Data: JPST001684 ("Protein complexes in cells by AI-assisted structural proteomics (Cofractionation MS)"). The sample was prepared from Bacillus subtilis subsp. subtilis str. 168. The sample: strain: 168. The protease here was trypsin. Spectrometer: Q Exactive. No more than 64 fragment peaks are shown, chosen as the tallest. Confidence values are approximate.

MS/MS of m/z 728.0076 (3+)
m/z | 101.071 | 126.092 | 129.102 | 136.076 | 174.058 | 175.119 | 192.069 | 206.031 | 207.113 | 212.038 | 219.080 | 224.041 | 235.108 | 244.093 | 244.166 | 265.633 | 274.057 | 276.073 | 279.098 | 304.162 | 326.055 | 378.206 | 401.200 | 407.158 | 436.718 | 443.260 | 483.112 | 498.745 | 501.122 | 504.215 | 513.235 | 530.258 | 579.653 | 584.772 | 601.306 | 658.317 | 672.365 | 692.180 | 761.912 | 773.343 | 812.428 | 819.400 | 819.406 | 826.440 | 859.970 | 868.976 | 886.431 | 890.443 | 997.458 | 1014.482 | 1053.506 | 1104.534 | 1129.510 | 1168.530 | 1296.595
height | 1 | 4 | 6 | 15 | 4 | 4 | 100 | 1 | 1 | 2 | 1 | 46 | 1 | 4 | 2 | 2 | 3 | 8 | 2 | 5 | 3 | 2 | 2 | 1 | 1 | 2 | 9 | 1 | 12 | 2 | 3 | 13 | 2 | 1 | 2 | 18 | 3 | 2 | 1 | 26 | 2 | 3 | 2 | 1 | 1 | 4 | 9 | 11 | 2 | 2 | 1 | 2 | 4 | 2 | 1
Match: KSGK(ac)GTAM(ox)AYDQIDGAPEER (good, 85%)
Elemental formula: C90H144N26O35S
Theoretical neutral mass: 2181.0008 Da
Share of listed intensity explained: 40%
Source protein: Elongation factor Tu (tuf, P33166)
Location: 39-58
Organism: Bacillus subtilis
Interpreted peaks: 101.07 is imm Q, 126.09 is imm K(ac)-NH3, 136.08 is imm Y, 175.12 is y1, 244.09 is internal DGA, 265.63 is y4^2, 304.16 is y2, 401.20 is b8-H2O^2, 407.16 is internal YDQ, 436.72 is b9-H2O^2, 443.26 is b4, 498.75 is y9-H2O^2, 513.24 is y4-NH3, 530.26 is y4, 584.77 is b11^2, 601.31 is y5, 658.32 is y6, 672.37 is b7, 773.34 is y7, 819.40 is b8, 826.44 is b9-CH4SO, 886.43 is y8, 890.44 is b9, 997.46 is y9-NH3, 1014.48 is y9, 1053.51 is b10, 1104.53 is b11-CH4SO, 1129.51 is y10, 1168.53 is b11, 1296.60 is b12